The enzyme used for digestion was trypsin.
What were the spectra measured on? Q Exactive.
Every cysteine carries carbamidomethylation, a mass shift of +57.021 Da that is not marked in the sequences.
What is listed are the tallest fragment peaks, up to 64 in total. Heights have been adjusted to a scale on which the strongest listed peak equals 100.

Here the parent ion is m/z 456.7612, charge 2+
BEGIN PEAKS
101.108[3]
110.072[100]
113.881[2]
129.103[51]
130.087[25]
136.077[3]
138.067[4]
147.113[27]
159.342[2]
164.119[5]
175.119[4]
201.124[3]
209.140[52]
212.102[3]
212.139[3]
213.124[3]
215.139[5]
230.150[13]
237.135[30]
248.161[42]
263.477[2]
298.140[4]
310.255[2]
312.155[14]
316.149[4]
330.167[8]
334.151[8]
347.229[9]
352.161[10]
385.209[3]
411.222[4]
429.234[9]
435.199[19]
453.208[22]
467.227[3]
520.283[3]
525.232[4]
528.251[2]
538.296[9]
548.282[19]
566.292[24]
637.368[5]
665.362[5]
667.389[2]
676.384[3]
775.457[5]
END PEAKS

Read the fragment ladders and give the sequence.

Precursor: m/z 456.7612; charge: 2+; neutral mass: 911.508 Da.

y series, read from the C-terminus, beginning at water plus a proton (19.018):
y1 147.113: +128.095 = K
y2 248.161: +101.048 = T
y3 347.229: +99.068 = V
y(n) 676.384: +329.155 = an open gap
y(n) 775.457: +99.073 = V
MH+ minus the last y ion: 137.06 = H

With a proton (1.007) as the starting point, the b ladder from the N-terminus reads:
b2 237.135: +236.128 = a mass that would fit H + V
b3 352.161: +115.026 = D
b4 453.208: +101.047 = T
b5 566.292: +113.084 = L/I
b6 665.362: +99.070 = V
From the last b ion up to MH+ less water: 229.14 = a mass that would fit K + T

The matching sequence is HVDTLVTK, which has a calculated mass of 911.508 Da. The masses do not tell L from I, so that choice is not read from the ladders.

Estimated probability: 99%
What each peak is: 101.108 imm(K), 110.072 imm(H), 129.103 y1-H2O, 130.087 y1-NH3, 147.113 y1, 201.124 int(VT), 209.140 a2, 215.139 int(TL), 230.150 y2-H2O, 237.135 b2, 248.161 y2, 298.140 int(VDT-H2O), 312.155 int(DTL-H2O), 316.149 int(VDT), 330.167 int(DTL), 334.151 b3-H2O, 347.229 y3, 352.161 b3, 429.234 int(VDTL), 435.199 b4-H2O, 453.208 b4, 538.296 a5, 548.282 b5-H2O, 566.292 b5, 637.368 a6, 665.362 b6, 676.384 y6, 775.457 y7